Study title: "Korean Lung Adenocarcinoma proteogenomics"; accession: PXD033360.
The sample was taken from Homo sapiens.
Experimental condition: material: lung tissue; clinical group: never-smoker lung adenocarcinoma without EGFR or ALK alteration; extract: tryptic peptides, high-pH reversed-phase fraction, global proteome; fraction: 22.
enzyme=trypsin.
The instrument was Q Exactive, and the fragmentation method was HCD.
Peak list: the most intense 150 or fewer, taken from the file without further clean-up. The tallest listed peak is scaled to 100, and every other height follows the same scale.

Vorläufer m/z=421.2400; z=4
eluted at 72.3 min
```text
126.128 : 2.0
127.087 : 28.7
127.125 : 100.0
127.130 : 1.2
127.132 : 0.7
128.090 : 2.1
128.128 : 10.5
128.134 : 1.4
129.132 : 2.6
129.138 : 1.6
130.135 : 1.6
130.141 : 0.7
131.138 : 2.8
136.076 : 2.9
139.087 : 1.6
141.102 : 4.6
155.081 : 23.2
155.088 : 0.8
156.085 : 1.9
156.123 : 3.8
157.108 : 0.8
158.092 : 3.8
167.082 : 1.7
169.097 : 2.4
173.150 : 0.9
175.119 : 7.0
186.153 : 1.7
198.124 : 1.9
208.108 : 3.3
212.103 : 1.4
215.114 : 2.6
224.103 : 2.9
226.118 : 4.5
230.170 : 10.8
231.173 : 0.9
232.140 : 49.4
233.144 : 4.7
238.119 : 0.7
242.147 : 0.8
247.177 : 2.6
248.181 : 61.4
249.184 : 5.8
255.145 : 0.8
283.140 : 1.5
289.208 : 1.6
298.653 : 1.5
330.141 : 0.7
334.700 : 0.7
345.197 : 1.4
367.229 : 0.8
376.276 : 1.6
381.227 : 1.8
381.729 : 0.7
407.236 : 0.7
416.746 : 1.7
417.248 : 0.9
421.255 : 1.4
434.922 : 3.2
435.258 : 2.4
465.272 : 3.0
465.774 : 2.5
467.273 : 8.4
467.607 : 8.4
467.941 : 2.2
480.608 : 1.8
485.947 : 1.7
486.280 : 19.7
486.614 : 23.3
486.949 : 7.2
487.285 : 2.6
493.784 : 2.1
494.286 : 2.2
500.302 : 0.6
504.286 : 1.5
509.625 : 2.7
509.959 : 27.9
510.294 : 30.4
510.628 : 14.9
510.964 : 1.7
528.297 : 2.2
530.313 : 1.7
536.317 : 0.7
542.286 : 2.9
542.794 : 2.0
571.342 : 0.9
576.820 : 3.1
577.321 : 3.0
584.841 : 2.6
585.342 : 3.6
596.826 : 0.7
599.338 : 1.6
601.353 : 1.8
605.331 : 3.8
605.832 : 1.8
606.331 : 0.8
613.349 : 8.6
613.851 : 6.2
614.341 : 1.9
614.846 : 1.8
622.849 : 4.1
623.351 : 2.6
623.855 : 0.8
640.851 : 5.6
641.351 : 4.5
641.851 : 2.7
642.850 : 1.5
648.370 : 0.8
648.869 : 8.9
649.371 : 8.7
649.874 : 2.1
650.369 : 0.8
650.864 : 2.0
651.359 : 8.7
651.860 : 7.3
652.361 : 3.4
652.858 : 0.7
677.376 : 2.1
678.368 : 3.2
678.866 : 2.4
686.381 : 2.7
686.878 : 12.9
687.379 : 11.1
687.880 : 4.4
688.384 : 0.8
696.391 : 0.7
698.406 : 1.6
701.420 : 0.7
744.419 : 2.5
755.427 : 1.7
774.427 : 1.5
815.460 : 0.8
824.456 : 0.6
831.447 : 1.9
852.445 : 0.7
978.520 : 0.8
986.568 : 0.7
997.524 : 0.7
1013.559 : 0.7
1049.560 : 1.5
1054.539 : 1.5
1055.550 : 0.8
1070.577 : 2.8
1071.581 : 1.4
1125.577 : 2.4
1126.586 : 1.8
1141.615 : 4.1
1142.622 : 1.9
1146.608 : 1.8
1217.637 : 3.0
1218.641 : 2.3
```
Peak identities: y1 +R = 175.119, y2 +G = 232.140, y5(2+) +GK[+229.1629]D = 381.227, y6(2+) +A = 416.746, y7(2+) +P = 465.272, y8 +G = 986.568, y8(2+) = 493.784, y11(2+) +GPS = 614.341, b6 = 696.391, b10 = 978.520, y1-H2O = 157.108, y1-NH3 = 158.092, y2-NH3 = 215.114, y3-NH3 = 330.141, y5-NH3 = 744.419, y6-NH3 = 815.460, y9-H2O(2+) = 528.297, y10-H2O(2+) = 576.820, y11-H2O(2+) = 605.331, y12-H2O(2+) = 640.851, internal-PAG = 226.118, internal-GPAG = 283.140, internal-GK[+229.1629]D = 530.313, internal-AGK[+229.1629]D = 601.353, internal-PAGK[+229.1629]D = 698.406, internal-PAGK[+229.1629]DG = 755.427, cleaved tag = 230.170, tag reporter = 126.128, tag reporter = 127.125, tag reporter = 127.130, tag reporter = 127.132, tag reporter = 128.128, tag reporter = 128.134, tag reporter = 129.132, tag reporter = 129.138, tag reporter = 130.135, tag reporter = 130.141, tag reporter = 131.138, cleaved tag M+1 = 231.173, y2 M+1 = 233.144, y5(2+) M+1 = 381.729, y6(2+) M+1 = 417.248, y7(2+) M+1 = 465.774, y8(2+) M+1 = 494.286, y10-H2O(2+) M+1 = 577.321, y11-H2O(2+) M+1 = 605.832, y11-H2O(2+) M+2 = 606.331, y11(2+) M+1 = 614.846, y12-H2O(2+) M+1 = 641.351, y12-H2O(2+) M+2 = 641.851
Proposed sequence: [+229.1629]-GPAGPSGPAGK[+229.1629]DGR
Match probability: 99%
Modified residues: a TMT 6/10/11-plex tag on the N-terminus and a TMT 6/10/11-plex tag on K11
Chemical formula: C66[13C]8H122N20[15N]2O22
Intensity explained: 36%
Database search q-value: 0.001
From protein: Collagen alpha-2(I) chain (COL1A2, P08123)
Measured neutral mass: 1680.931 Da
Order not shown by the fragments: G1-A3, G4-S6, K11-D12